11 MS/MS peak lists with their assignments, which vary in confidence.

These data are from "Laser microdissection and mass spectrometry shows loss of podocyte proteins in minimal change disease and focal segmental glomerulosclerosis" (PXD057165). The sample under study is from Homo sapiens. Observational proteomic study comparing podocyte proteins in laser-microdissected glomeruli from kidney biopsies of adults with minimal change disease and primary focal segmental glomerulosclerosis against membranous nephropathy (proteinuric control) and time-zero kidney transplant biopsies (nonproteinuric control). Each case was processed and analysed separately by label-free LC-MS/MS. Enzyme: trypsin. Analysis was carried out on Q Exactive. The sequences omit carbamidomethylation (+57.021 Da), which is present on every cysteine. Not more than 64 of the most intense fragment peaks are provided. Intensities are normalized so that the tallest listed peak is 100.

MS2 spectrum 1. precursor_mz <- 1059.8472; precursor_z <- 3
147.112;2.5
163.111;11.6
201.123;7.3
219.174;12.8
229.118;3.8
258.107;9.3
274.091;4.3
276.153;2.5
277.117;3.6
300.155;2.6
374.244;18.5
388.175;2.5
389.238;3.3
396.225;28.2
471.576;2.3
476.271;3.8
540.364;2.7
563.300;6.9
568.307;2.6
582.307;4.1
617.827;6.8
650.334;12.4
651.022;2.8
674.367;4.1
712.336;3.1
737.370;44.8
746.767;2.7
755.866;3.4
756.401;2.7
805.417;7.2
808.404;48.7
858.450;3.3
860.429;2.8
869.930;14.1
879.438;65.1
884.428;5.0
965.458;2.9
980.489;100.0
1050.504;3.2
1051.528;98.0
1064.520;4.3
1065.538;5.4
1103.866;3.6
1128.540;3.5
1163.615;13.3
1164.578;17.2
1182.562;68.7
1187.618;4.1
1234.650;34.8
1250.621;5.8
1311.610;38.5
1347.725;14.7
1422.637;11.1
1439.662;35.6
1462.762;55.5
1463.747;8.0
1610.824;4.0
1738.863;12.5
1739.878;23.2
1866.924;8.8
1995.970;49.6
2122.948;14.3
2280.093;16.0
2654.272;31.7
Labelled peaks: {"147.112": "y1", "201.123": "a2", "229.118": "b2", "258.107": "int. EQ", "276.153": "y2", "277.117": "int. FE", "300.155": "int. ALD", "389.238": "y3", "476.271": "y4", "563.300": "y5", "582.307": "b9 2+", "617.827": "b10 2+", "650.334": "y6", "674.367": "b11 2+", "737.370": "y7", "805.417": "b13 2+", "808.404": "y8", "869.930": "b14 2+", "879.438": "y9", "980.489": "y10", "1051.528": "y11", "1163.615": "b9", "1182.562": "y12", "1234.650": "b10", "1311.610": "y13", "1347.725": "b11", "1422.637": "y14-NH3", "1439.662": "y14", "1462.762": "b12", "1738.863": "b14", "1739.878": "b14 13C", "1866.924": "b15", "1995.970": "b16"}
Sequences that fit:
  DIK[Methyl]EKLCYVALDFEQEMATAASSSSLEK (prob. 0.35)
  DIKEK[Methyl]LCYVALDFEQEMATAASSSSLEK (prob. 0.35)
  DIKE[Methyl]KLCYVALDFEQEMATAASSSSLEK (prob. 0.15)
  something unlisted (prob. 0.15)

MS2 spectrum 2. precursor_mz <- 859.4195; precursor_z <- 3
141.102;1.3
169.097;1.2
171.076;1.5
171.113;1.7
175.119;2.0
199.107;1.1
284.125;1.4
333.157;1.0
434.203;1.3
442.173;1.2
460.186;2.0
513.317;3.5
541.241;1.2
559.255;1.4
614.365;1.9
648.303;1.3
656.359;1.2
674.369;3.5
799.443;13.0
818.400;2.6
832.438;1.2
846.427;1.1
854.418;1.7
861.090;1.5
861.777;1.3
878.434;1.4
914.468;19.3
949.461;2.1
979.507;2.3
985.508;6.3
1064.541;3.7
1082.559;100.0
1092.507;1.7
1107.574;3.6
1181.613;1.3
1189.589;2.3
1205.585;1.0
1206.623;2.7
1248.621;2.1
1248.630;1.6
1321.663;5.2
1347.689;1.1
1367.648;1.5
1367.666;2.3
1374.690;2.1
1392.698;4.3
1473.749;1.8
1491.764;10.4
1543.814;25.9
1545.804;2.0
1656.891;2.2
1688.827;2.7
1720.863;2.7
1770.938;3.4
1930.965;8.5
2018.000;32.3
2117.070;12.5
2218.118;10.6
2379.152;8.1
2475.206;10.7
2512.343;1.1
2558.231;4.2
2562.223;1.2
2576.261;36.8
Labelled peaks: {"171.113": "a2", "175.119": "y1", "199.107": "b2", "442.173": "b4-H2O", "460.186": "b4", "541.241": "b5-H2O", "559.255": "b5", "656.359": "y5-NH3", "1189.589": "y20 2+", "1248.621": "y10", "1347.689": "y11", "1543.814": "y13", "1656.891": "y14", "1770.938": "y15", "1930.965": "y16", "2018.000": "y17", "2117.070": "y18", "2218.118": "y19", "2475.206": "y21", "2576.261": "parent"}
Sequences that fit:
  TPCTVSCNIPVVSGK[Methyl]ECE[Methyl]EIIR (prob. 0.25)
  TPCTVSCNIPVVSGK[Methyl]ECEE[Methyl]IIR (prob. 0.25)
  TPCTVSCNIPVVSGKE[Methyl]CE[Methyl]EIIR (prob. 0.10)
  TPCTVSCNIPVVSGKE[Methyl]CEE[Methyl]IIR (prob. 0.10)
  something unlisted (prob. 0.30)

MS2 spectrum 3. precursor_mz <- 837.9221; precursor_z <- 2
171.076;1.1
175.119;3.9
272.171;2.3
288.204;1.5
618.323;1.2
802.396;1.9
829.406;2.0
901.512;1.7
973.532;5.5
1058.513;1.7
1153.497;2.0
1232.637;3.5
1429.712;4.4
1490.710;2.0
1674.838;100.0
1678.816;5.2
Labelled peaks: {"175.119": "y1", "802.396": "y13 2+", "829.406": "parent-NH3 2+", "901.512": "y7", "1058.513": "b9", "1232.637": "y10", "1490.710": "y12", "1674.838": "parent"}
Sequences that fit:
  ALEEAMEQK[Dimethyl]AELER (prob. 0.40)
  something unlisted (prob. 0.60)

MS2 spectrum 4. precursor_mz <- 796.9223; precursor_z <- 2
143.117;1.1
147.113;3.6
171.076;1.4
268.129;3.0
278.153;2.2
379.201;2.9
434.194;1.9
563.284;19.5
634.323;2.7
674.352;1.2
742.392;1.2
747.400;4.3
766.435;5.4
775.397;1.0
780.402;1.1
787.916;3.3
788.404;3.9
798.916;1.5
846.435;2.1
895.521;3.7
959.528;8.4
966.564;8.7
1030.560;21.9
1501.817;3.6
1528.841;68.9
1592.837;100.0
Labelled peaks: {"147.113": "y1", "278.153": "y2", "379.201": "y3", "563.284": "y5", "634.323": "y6", "674.352": "b5", "747.400": "y7", "775.397": "b6", "787.916": "parent-H2O 2+", "788.404": "parent-NH3 2+", "846.435": "b7", "895.521": "b8-CH4SO", "959.528": "b8", "966.564": "b9-CH4SO", "1030.560": "b9", "1592.837": "parent"}
Sequences that fit:
  M[Oxidation]QK[Dimethyl]EITALAPSTMK (prob. 0.85)
  something unlisted (prob. 0.15)

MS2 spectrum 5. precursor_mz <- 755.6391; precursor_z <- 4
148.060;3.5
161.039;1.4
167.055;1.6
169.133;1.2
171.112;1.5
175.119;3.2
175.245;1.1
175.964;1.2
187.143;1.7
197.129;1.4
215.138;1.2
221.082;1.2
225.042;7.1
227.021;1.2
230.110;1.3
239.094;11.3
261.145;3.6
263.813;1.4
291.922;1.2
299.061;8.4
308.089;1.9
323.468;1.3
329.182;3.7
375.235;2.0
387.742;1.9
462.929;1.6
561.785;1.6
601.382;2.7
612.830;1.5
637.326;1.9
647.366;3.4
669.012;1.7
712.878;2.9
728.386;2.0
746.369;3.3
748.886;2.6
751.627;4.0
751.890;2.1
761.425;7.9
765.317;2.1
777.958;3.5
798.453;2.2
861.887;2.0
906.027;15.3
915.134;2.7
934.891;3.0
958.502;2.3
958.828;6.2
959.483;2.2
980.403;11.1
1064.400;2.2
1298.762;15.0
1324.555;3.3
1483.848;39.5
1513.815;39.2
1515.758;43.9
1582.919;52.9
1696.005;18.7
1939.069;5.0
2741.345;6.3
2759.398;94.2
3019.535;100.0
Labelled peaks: {"148.060": "y1", "187.143": "a2", "197.129": "b2-H2O", "215.138": "b2", "261.145": "y2", "765.317": "y6", "980.403": "y8", "1298.762": "b11", "1324.555": "y11", "1483.848": "b13", "1582.919": "b14", "1696.005": "b15", "1939.069": "b17", "2741.345": "b24-H2O", "2759.398": "b24", "3019.535": "parent"}
Sequences that fit:
  TLLIK[Methyl]TVE[Methyl]TRDGQVINETSQHHDDLE (prob. 0.15)
  TLLIK[Methyl]TVETRD[Methyl]GQVINETSQHHDDLE (prob. 0.10)
  TLLIK[Methyl]TVETR[Methyl]DGQVINETSQHHDDLE (prob. 0.05)
  something unlisted (prob. 0.70)

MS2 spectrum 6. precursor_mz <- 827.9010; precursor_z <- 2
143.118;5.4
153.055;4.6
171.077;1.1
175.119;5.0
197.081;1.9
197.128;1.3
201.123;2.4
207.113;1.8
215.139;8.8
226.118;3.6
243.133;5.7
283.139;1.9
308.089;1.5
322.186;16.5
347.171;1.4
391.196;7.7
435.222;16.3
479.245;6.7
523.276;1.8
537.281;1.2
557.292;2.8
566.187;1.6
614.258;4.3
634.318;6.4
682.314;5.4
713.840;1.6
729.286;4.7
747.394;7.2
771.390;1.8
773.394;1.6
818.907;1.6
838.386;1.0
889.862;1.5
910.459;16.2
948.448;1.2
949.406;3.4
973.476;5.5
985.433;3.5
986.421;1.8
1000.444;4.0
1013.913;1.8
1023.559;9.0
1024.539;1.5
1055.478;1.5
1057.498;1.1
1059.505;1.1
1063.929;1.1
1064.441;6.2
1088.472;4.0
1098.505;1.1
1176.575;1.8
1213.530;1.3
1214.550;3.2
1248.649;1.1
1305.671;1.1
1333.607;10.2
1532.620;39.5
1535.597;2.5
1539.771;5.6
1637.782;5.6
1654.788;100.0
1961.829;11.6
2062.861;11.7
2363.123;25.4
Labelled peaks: {"175.119": "y1", "201.123": "a2", "322.186": "y2", "557.292": "b5", "682.314": "y6", "713.840": "y13 2+", "973.476": "b9", "1057.498": "b10-NH3", "1098.505": "y10", "1213.530": "y11", "1333.607": "b13", "1539.771": "y14", "1654.788": "parent"}
Sequences that fit:
  DLAK[Methyl]DITSDTSGDFR (prob. 0.55)
  D[Methyl]LAKDITSDTSGDFR (prob. 0.30)
  something unlisted (prob. 0.15)

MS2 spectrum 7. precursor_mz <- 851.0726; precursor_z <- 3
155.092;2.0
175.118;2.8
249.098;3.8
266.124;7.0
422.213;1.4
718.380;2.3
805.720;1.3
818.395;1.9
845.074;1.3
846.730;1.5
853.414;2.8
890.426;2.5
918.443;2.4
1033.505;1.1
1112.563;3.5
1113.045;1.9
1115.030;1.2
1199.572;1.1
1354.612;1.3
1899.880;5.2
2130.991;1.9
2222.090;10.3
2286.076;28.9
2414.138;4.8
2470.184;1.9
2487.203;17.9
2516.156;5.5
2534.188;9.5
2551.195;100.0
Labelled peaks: {"175.118": "y1", "249.098": "b2-NH3", "266.124": "b2", "422.213": "b4", "718.380": "y6", "890.426": "y8", "1115.030": "y20 2+", "1354.612": "y12", "1899.880": "y17", "2222.090": "y21-CH4SO", "2286.076": "y21", "2414.138": "y22", "2551.195": "parent"}
Sequences that fit:
  HQGVMVGM[Oxidation]GQK[Dimethyl]DSYVGDEAQSKR (prob. 0.30)
  HQGVM[Oxidation]VGMGQK[Dimethyl]DSYVGDEAQSKR (prob. 0.05)
  something unlisted (prob. 0.65)

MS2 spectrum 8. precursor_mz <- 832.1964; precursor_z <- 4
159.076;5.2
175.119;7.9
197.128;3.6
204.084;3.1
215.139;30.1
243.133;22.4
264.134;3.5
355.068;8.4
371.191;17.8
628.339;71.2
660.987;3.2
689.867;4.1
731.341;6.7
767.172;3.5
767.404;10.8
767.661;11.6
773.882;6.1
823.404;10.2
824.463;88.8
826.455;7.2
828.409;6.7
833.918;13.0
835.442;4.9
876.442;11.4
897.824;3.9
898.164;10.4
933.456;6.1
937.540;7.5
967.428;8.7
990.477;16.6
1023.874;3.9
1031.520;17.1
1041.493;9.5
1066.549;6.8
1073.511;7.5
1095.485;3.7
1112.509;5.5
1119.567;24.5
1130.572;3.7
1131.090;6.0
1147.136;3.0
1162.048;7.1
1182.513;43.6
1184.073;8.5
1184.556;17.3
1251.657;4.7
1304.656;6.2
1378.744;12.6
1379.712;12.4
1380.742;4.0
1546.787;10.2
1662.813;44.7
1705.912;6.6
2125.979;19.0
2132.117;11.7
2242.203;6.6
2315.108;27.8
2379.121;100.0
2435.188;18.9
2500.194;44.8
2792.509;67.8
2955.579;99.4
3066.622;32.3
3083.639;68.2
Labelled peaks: {"159.076": "int. SA", "175.119": "y1", "197.128": "int. PV", "215.139": "a2", "243.133": "b2", "371.191": "b3", "628.339": "y6", "689.867": "y14 2+", "824.463": "y8", "897.824": "y27 3+", "898.164": "y27 3+ 13C", "937.540": "y9", "1251.657": "b24 2+", "1378.744": "y14", "2792.509": "y28", "2955.579": "y29", "3066.622": "y30-NH3", "3083.639": "y30"}
Sequences that fit:
  LEQYTSAIEGTK[Methyl]SAKPTKPAASDLPVPAEGVR (prob. 0.10)
  LEQYTSAIEGTKSAK[Methyl]PTKPAASDLPVPAEGVR (prob. 0.10)
  LEQYTSAIEGTKSAKPTK[Methyl]PAASDLPVPAEGVR (prob. 0.10)
  something unlisted (prob. 0.70)

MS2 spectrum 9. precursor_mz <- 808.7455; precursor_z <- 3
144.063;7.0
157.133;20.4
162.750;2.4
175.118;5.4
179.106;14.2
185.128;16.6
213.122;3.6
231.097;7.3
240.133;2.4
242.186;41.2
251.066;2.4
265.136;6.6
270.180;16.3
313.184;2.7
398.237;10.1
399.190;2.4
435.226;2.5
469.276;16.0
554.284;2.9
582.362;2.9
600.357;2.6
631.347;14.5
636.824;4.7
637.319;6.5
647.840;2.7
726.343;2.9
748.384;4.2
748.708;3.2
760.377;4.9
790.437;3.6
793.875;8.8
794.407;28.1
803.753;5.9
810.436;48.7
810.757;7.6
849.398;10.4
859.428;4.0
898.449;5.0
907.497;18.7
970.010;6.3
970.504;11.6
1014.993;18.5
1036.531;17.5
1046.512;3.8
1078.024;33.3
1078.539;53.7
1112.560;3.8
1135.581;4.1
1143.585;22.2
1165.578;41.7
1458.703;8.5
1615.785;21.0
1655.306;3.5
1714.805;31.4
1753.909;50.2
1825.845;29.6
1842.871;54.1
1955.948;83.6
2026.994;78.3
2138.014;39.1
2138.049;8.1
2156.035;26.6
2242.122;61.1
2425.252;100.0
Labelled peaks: {"157.133": "int. AL-CO", "175.118": "y1", "185.128": "int. AL", "242.186": "a2", "270.180": "b2", "313.184": "int. IQA", "398.237": "b3", "469.276": "b4", "582.362": "b5", "636.824": "y11 2+", "793.875": "y14 2+", "849.398": "y15-NH3 2+", "1078.024": "y19 2+", "1135.581": "b10-NH3", "1143.585": "y10", "1458.703": "y13", "1714.805": "y15", "1825.845": "y16-NH3", "1842.871": "y16", "1955.948": "y17", "2026.994": "y18", "2138.014": "y19-NH3"}
Sequences that fit:
  K[Formyl]IQALQQQADEAEDRAQGLQR (prob. 0.90)

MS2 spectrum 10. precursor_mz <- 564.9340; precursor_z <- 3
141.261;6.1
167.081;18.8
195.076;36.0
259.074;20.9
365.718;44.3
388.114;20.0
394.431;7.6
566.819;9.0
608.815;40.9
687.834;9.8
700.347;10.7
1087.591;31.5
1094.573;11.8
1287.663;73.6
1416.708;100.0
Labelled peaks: {"259.074": "b2-H2O", "365.718": "y5 2+", "388.114": "b3-H2O", "608.815": "y9 2+", "700.347": "y11-NH3 2+", "1087.591": "y8", "1287.663": "y10", "1416.708": "y11"}
Sequences that fit:
  EM[Oxidation]EAELEDERK[Methyl]QR (prob. 0.25)
  EM[Oxidation]EAELEDE[Methyl]RKQR (prob. 0.10)
  something unlisted (prob. 0.65)

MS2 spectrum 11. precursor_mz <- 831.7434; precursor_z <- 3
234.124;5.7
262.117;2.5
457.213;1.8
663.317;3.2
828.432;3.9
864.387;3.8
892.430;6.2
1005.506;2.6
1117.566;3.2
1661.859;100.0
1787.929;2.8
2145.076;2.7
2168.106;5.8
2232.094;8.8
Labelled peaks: {"234.124": "a2", "262.117": "b2", "828.432": "y8-CH4SO", "892.430": "y8", "1005.506": "y9", "1787.929": "y16", "2145.076": "y19", "2168.106": "y20-CH4SO", "2232.094": "y20"}
Sequences that fit:
  NFSDNQLQEGK[Methyl]NVIGLQM[Oxidation]GTNR (prob. 0.25)
  NFSDNQLQE[Methyl]GKNVIGLQM[Oxidation]GTNR (prob. 0.10)
  something unlisted (prob. 0.65)